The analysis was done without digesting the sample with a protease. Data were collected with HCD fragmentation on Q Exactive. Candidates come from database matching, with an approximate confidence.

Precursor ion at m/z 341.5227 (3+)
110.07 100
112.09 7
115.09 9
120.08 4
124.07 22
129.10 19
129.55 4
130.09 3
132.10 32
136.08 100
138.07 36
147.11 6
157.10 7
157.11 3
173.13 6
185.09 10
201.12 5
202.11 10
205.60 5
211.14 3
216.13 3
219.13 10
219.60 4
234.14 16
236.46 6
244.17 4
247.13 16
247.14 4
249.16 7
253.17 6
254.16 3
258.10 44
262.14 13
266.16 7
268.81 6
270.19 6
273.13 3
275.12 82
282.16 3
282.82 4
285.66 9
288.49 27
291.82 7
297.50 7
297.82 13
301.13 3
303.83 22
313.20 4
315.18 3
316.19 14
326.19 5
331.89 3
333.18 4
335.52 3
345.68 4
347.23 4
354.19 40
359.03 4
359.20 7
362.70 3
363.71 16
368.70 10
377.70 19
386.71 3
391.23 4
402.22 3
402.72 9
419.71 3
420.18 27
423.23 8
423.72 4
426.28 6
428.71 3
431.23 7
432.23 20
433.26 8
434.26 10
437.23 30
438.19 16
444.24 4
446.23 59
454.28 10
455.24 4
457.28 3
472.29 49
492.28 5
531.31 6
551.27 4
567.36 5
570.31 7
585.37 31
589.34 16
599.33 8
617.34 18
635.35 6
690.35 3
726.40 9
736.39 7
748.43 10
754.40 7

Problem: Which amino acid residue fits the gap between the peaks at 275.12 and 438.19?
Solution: The gap equals 163.07 and corresponds to tyrosine (Y), which has a residue mass of 163.06.

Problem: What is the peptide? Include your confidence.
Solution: HHYLRPSL [0.99]

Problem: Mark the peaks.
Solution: 110.07: H immonium, 112.09: R-NH3 immonium, 132.10: y1, 136.08: Y immonium, 138.07: b2 2+, 157.10: internal-PS-CO, 185.09: internal-PS, 201.12: y2-H2O, 219.13: y2, 219.60: b3 2+, 247.13: a2, 254.16: internal-RP, 270.19: internal-LR, 273.13: internal-HY-CO, 275.12: b2, 301.13: internal-HY, 316.19: y3, 335.52: prec-H2O 3+, 345.68: b5-NH3 2+, 354.19: b5 2+, 402.72: b6 2+, 420.18: b3-H2O, 433.26: internal-YLR, 437.23: b7-H2O 2+, 438.19: b3, 446.23: b7 2+, 454.28: y4-H2O, 472.29: y4, 551.27: b4, 567.36: y5-H2O, 570.31: internal-HYLR, 585.37: y5, 690.35: b5-NH3, 748.43: y6

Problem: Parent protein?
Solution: X-ray repair cross-complementing protein 6 (XRCC6, P12956), residues 359 to 366.

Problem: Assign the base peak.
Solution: That peak, m/z 136.08, is Y immonium: the immonium ion of tyrosine.

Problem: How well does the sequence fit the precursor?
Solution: With a calculated m/z of 341.5225, the error comes to +0.5 ppm.

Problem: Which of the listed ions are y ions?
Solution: y1, y2, y3, y4, y5 and y6.